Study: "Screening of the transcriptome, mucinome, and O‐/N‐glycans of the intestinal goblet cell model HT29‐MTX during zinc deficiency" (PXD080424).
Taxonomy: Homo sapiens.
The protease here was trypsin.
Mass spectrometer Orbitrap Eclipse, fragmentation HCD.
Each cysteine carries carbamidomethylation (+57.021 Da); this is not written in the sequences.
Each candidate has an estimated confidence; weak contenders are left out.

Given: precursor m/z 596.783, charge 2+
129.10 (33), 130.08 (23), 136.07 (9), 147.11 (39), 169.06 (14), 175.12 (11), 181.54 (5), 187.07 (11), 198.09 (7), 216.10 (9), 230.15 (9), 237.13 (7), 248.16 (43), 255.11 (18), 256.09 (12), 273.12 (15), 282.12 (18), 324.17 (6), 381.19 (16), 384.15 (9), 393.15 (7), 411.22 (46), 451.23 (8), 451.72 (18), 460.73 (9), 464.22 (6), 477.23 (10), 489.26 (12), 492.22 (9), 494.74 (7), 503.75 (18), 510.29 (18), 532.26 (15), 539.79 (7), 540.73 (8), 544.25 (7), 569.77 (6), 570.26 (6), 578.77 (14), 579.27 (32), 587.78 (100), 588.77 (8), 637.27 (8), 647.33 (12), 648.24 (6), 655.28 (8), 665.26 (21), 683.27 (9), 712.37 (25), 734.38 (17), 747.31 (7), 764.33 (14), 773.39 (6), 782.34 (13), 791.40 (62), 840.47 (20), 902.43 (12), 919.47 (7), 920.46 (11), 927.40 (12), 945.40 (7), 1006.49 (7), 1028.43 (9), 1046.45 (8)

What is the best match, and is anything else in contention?
EGSQGSHVYTK
Match confidence: almost certain
Also possible: nothing close

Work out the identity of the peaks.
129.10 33 y1-H2O
130.08 23 y1-NH3
136.07 9 Imm-Y
147.11 39 y1
169.06 14 b2-H2O
175.12 11 n/a
181.54 5 n/a
187.07 11 b2
198.09 7 SQ-H2O internal
216.10 9 SQ internal
230.15 9 y2-H2O
237.13 7 n/a
248.16 43 y2
255.11 18 GSQ-H2O internal
256.09 12 b3-H2O
273.12 15 GSQ internal
282.12 18 GSH internal
324.17 6 SHV internal
381.19 16 GSHV internal
384.15 9 b4-H2O
393.15 7 n/a
411.22 46 y3
451.23 8 y8-H2O++
451.72 18 y8-NH3++
460.73 9 n/a
464.22 6 n/a
477.23 10 n/a
489.26 12 n/a
492.22 9 n/a
494.74 7 y9-H2O++
503.75 18 y9++
510.29 18 y4
532.26 15 y10++
539.79 7 n/a
540.73 8 n/a
544.25 7 n/a
569.77 6 n/a
570.26 6 n/a
578.77 14 n/a
579.27 32 n/a
587.78 100 precursor-H2O++
588.77 8 n/a
637.27 8 n/a
647.33 12 n/a
648.24 6 n/a
655.28 8 n/a
665.26 21 b7-H2O
683.27 9 b7
712.37 25 n/a
734.38 17 y6
747.31 7 n/a
764.33 14 b8-H2O
773.39 6 y7-H2O
782.34 13 b8
791.40 62 y7
840.47 20 n/a
902.43 12 y8-NH3
919.47 7 y8
920.46 11 n/a
927.40 12 b9-H2O
945.40 7 b9
1006.49 7 y9
1028.43 9 b10-H2O
1046.45 8 b10

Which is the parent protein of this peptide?
Alpha-2-macroglobulin (A2M, Q7SIH1, Bos taurus), residues 1174 to 1184.

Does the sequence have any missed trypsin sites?
No missed sites.

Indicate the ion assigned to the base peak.
Peak m/z 587.78 -> precursor-H2O++: the whole peptide after loss of water.